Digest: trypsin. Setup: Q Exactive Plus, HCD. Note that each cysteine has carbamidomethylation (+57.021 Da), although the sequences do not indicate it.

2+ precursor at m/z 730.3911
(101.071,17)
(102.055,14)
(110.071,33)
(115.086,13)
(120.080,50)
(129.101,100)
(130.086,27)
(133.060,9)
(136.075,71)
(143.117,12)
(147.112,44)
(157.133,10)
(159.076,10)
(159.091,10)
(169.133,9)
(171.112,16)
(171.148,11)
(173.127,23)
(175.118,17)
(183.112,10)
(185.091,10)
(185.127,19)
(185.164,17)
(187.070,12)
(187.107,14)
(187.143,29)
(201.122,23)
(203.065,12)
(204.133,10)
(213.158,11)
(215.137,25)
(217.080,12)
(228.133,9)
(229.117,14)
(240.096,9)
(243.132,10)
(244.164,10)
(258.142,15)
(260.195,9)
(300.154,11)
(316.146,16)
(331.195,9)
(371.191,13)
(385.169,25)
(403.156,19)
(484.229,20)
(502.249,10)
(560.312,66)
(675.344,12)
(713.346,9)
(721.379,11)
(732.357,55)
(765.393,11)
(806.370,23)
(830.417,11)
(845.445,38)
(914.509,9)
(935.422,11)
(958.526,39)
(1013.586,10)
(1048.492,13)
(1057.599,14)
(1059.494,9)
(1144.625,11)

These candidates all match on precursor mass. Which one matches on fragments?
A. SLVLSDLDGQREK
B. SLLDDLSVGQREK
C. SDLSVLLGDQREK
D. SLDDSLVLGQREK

Option C, SDLSVLLGDQREK. Series b and y, matched ions: 5 for A, 3 for B, 11 for C and 5 for D.

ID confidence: 99%
Peak assignments: 101.07 Q immonium, 102.06 E immonium, 129.10 y1-H2O, 130.09 y1-NH3, 147.11 y1, 203.07 b2, 258.14 y2-H2O, 316.15 b3, 385.17 b4-H2O, 502.25 b5, 560.31 y4, 675.34 y5, 721.38 prec-H2O++, 732.36 y6, 845.45 y7, 958.53 y8, 1057.60 y9, 1144.63 y10